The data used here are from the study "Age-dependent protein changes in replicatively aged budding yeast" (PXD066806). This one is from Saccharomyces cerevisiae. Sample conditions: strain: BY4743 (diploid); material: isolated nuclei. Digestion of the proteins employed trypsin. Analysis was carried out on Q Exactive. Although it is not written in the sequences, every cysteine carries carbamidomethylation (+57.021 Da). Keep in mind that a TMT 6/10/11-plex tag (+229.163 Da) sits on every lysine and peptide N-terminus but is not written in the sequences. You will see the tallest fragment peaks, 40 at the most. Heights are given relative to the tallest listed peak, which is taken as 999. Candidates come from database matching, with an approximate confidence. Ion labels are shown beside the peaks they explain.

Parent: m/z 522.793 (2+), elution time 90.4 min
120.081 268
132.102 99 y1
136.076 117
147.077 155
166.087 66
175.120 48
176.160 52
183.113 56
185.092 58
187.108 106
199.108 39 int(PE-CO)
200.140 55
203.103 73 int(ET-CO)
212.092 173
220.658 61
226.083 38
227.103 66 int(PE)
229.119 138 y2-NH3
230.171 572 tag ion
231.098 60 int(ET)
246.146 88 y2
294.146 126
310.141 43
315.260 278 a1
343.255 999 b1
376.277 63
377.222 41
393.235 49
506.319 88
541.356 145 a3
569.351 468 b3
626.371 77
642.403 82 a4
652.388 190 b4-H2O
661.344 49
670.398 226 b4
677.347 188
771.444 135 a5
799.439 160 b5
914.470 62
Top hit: LPETENL
Posterior probability: 98%
Close rivals: none close
Mods: only the fixed ones; Molecular formula: C43[13C]4H78N9[15N]O16; Intensity explained: 65%; Backbone bonds with an ion: 5 of 6; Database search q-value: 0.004; Organism: Saccharomyces cerevisiae